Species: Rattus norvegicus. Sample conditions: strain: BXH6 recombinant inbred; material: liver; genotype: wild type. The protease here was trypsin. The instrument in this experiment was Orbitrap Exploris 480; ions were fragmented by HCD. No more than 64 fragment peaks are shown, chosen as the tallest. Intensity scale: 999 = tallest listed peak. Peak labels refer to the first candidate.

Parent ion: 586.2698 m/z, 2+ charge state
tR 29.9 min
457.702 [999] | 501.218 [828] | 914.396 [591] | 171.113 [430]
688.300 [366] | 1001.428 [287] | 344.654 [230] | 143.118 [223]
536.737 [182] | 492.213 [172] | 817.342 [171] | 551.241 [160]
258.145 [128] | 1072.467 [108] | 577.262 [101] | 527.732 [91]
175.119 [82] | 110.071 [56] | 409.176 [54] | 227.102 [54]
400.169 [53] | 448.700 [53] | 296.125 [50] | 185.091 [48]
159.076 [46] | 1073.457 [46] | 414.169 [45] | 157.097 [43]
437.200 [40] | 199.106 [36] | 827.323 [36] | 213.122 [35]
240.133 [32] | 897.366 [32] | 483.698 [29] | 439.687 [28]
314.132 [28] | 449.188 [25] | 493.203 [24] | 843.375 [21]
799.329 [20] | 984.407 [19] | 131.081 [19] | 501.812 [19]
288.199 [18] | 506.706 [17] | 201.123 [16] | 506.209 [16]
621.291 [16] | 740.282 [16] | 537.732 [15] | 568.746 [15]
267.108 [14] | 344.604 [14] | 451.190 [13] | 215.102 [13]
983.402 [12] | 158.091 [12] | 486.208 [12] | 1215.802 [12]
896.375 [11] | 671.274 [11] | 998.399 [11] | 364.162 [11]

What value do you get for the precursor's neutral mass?
The m/z less the proton mass (1.00728), all multiplied by 2, is 1170.525 Da.

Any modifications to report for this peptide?
Affirmative: methylthio (MMTS) blocking on C8.

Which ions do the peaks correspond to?
175.119,y1 +R
288.199,y2 +L
437.200,y3 +C[+45.9877]
551.241,y4 +N
688.300,y5 +H
344.654,y5(2+)
817.342,y6 +E
409.176,y6(2+)
914.396,y7 +P
457.702,y7(2+)
1001.428,y8 +S
501.218,y8(2+)
1072.467,y9 +A
536.737,y9(2+)
171.113,b2 +VA
258.145,b3 +S
158.091,y1-17
671.274,y5-17
799.329,y6-18
400.169,y6-18(2+)
897.366,y7-17
448.700,y7-18(2+)
449.188,y7-17(2+)
984.407,y8-17
492.213,y8-18(2+)
527.732,y9-18(2+)
240.133,b3-18
143.118,a2
577.262,prec-18(2+)
131.081,int AS-28
157.097,int SP-28
159.076,int AS
185.091,int SP
199.106,int PE-28
227.102,int PE
267.108,int EH
296.125,int SPE-18
314.132,int SPE
364.162,int PEH
451.190,int SPEH
740.282,int PEHNC[+45.9877]L
110.071,H immonium

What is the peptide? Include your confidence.
VASPEHNC[+45.9877]LR [99%]

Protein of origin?
Acyl-coenzyme A synthetase ACSM5, mitochondrial (Acsm5, Q6AYT9), residues 208 to 217; the same sequence is also encoded elsewhere (other genes: 1).

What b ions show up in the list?
b2 and b3.

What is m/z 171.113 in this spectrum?
mz=171.113; ion=b2; description=the first 2 residues (VA), charge 1+